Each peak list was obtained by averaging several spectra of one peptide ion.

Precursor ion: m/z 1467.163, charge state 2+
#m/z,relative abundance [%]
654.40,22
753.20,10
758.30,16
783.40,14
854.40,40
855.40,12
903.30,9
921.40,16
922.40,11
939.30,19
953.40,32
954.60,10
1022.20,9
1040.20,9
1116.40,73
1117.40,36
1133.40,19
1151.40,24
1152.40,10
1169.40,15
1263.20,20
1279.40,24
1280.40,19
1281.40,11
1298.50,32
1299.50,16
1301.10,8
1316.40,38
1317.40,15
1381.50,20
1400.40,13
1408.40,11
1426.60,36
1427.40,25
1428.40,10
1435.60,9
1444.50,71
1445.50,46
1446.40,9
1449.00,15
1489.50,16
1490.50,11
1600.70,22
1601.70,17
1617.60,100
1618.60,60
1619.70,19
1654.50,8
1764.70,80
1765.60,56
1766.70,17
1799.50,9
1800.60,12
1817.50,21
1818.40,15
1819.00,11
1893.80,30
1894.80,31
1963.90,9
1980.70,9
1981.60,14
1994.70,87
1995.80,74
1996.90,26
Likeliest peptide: TAC[Carbamidomethyl]QEYSVTEFQPLYYVAESFSDAK
Estimated confidence: 0.99
Other candidates: none close
Calculated monoisotopic mass: 2932.3113 Da
Intensity explained: 83%
Cleavages seen: 13 of 24
Protein's organism: Rattus norvegicus
Order not fixed by the main ion series: T1-C3, Q4-Y6, S7-V8, P13-L14, S20-K25
Peak labels: y6 654.40, b6 753.20, y7 783.40, y8 854.40, y8 isotope 855.40, b8-H2O 921.40, b8-H2O isotope 922.40, b8 939.30, y9 953.40, y9 isotope 954.60, b9-H2O 1022.20, b9 1040.20, y10 1116.40, y10 isotope 1117.40, b10-H2O 1151.40, b10 1169.40, y11 1279.40, y11 isotope 1280.40, b11-H2O 1298.50, y22++ 1301.10, b11 1316.40, b11 isotope 1317.40, b12-H2O 1426.60, b12-H2O isotope 1427.40, b12 1444.50, b12 isotope 1445.50, y13 1489.50, y13 isotope 1490.50, y14-NH3 1600.70, y14-NH3 isotope 1601.70, y14 1617.60, y14 isotope 1618.60, b14 1654.50, y15 1764.70, y15 isotope 1765.60, b15-NH3 1800.60, b15 1817.50, b15 isotope 1818.40, y16 1893.80, y16 isotope 1894.80, b16 1980.70, b16 isotope 1981.60, y17 1994.70, y17 isotope 1995.80

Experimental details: Organism of origin: Rattus norvegicus. Fragmentation was done with CID. Expect fragment mass errors of up to 0.5 m/z.